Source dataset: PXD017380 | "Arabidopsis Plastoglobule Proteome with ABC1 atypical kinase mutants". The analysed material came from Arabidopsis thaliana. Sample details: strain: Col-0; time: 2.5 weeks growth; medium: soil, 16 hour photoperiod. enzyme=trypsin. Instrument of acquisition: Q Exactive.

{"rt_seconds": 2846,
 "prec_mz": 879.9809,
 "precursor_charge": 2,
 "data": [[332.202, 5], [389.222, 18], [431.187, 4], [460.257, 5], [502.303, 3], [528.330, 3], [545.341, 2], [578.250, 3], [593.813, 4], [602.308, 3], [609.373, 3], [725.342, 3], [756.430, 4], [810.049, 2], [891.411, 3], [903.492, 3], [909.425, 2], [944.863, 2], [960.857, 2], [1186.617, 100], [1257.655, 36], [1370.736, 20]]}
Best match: FLQLAPGEFFFTTLK
Certainty: probable, 90%
Modifications: none
Theoretical neutral mass: 1757.9392 Da
Precursor error: +4.5 ppm
Intensity explained: 81%
Cleavages seen: 5 of 14
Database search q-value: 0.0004
Order not shown by the fragments: F1-Q3, P6-E8, F10-K15
Fragment assignments: 1186.617 -> y(10); 1257.655 -> y(11); 1370.736 -> y(12); 389.222 -> b(3); 593.813 -> y(10)++; 756.430 -> y(6); 903.492 -> y(7); 502.303 -> b(4)